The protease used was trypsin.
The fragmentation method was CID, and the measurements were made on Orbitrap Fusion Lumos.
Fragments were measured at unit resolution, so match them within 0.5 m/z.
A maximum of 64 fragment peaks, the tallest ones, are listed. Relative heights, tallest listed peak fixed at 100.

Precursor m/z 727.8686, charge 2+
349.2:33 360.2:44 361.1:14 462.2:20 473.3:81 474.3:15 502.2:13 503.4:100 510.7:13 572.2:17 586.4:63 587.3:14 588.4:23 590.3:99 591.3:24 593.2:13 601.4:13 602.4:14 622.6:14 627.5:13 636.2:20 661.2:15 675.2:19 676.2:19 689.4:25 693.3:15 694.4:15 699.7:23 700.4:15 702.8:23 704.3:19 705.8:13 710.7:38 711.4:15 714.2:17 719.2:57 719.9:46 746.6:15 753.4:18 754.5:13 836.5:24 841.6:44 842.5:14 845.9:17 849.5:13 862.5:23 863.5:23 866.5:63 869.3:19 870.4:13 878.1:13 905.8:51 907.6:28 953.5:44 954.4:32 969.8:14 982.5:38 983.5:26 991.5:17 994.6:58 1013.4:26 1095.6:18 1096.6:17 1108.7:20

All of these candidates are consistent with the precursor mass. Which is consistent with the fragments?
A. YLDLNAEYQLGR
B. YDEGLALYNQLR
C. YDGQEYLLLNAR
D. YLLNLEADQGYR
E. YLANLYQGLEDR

C, i.e. YDGQEYLLLNAR.

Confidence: 99%
Ion assignments: {"y3+": 360.2, "y4+": 473.3, "y5+": 586.4, "y7+": 862.5, "y8+": 991.5, "b5+": 593.2, "b7+": 869.3, "b8+": 982.5, "b9+": 1095.6, "prec-H2O++": 719.2, "y3+ M+1": 361.1, "y4+ M+1": 474.3, "y5+ M+1": 587.3, "b7+ M+1": 870.4, "b8+ M+1": 983.5}